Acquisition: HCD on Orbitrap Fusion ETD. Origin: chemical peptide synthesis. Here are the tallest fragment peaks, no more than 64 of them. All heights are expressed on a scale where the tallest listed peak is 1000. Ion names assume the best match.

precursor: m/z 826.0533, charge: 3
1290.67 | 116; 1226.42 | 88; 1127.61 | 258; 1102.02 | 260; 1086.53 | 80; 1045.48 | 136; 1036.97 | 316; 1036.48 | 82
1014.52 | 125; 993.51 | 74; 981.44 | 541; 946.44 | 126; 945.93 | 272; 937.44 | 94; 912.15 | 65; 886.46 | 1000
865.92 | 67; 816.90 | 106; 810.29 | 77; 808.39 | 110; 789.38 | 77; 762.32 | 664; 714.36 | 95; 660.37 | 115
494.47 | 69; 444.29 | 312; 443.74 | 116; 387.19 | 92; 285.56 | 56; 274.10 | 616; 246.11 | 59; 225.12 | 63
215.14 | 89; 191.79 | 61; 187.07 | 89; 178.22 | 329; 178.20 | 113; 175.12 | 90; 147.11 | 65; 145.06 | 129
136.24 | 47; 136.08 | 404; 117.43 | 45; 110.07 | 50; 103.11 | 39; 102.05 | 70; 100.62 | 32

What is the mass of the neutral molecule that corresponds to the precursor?
2475.138 Da, which is the difference m/z − 1.00728 multiplied by 3.

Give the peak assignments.
175.12 y1 +R | 444.29 y4 +GVI | 660.37 y6 +TN[Deamidated] | 886.46 y8 +PE | 443.74 y8^2+ | 1014.52 y9 +Q | 1127.61 y10 +L | 1290.67 y11 +Y | 714.36 y12^2+ +H | 865.92 y15^2+ +SSE | 945.93 y16^2+ +C[Carbamidomethyl] | 981.44 y17^2+ +A | 1102.02 y19^2+ +LQ | 145.06 b2 +SG | 274.10 b3 +E | 387.19 b4 +L | 1036.48 y18-18^2+ | 1036.97 y18-17^2+ | 246.11 a3 | 187.07 int. GE | 102.05 immonium E | 110.07 immonium H | 136.08 immonium Y | 946.44 y16^2+ iso1

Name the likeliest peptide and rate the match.
SGELQAC[Carbamidomethyl]SSEHYLQPETN[Deamidated]GVIR
Confidence: near certain, 98%